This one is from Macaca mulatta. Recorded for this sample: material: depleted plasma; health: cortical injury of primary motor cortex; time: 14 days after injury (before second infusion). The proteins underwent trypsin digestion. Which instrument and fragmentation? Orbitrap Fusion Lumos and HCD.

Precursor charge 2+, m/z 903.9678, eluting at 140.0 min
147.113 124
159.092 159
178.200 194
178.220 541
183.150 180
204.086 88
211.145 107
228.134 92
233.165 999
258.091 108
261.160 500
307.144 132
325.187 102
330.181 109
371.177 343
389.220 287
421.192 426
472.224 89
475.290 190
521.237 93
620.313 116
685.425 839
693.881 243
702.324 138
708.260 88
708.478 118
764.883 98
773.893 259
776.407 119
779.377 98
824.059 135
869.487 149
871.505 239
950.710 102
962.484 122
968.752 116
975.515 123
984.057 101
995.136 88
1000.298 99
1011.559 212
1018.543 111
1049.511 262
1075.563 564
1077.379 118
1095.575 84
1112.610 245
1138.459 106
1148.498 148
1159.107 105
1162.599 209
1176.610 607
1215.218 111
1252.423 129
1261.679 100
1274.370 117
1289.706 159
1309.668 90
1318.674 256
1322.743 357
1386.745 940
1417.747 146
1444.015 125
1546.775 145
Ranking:
  FIC[+57.0215]PLTGM[+15.9949]WPINTLK: 99%
Modified residues: carbamidomethylation on C3 and oxidation on M8
Elemental formula: C84H131N19O21S2
Calculated mass: 1805.9208 Da
Precursor error: +0.1 ppm
Intensity explained: 62%
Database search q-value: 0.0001
Measured neutral mass: 1805.921 Da
Order not fixed by the main ion series: F1-I2, P10-I11, N12-L14
Peak assignments: {"147.113": "y1", "159.092": "imm W", "183.150": "int. PL-CO", "211.145": "int. PL", "228.134": "int. IN", "233.165": "a2", "258.091": "int. C[+57.0215]P", "261.160": "b2", "325.187": "int. PIN", "371.177": "int. IC[+57.0215]P", "421.192": "b3", "472.224": "int. C[+57.0215]PLT", "475.290": "y4", "685.425": "y6", "693.881": "y12^2+", "764.883": "y13-H2O^2+", "773.893": "y13^2+", "871.505": "y7", "1011.559": "y9-CH4SO", "1018.543": "y8", "1075.563": "y9", "1112.610": "y10-CH4SO", "1176.610": "y10", "1289.706": "y11", "1322.743": "y12-CH4SO", "1386.745": "y12", "1546.775": "y13"}